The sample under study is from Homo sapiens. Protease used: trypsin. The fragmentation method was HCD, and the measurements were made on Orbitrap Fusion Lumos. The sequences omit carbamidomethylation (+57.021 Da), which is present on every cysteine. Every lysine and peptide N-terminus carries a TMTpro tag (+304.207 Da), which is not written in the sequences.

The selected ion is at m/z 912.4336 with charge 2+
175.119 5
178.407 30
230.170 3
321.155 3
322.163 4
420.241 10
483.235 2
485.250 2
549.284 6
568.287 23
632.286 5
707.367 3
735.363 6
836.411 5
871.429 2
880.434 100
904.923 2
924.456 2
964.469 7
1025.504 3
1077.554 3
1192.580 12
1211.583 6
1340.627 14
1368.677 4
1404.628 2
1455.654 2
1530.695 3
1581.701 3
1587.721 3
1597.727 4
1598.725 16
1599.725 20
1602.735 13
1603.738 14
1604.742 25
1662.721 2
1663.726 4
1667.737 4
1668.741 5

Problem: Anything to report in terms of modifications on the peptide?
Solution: Yes, the following: oxidation on M8.

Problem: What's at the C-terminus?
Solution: Arginine (R)

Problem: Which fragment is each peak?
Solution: [(175.119, "y(1)"), (485.250, "y(3)"), (632.286, "y(4)"), (1404.628, "y(10)"), (420.241, "b(1)"), (549.284, "b(2)"), (735.363, "b(3)"), (836.411, "b(4)"), (964.469, "b(5)"), (1077.554, "b(6)"), (1192.580, "b(7)"), (321.155, "y(2)-NH3"), (568.287, "y(4)-CH4SO"), (924.456, "y(7)-CH4SO"), (1025.504, "y(8)-CH4SO"), (1211.583, "y(9)-CH4SO"), (1340.627, "y(10)-CH4SO"), (707.367, "a(3)"), (880.434, "prec-CH4SO 2+")]

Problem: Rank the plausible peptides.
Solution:
#1 DEWTQLDM(ox)FYR | almost certain

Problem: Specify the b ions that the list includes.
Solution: b1, b2, b3, b4, b5, b6 and b7.

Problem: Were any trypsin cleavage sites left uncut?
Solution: It has none.

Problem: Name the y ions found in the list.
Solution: y1, y3, y4 and y10.

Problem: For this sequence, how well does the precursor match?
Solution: Calculation gives m/z 912.4333, hence an error of +0.3 ppm.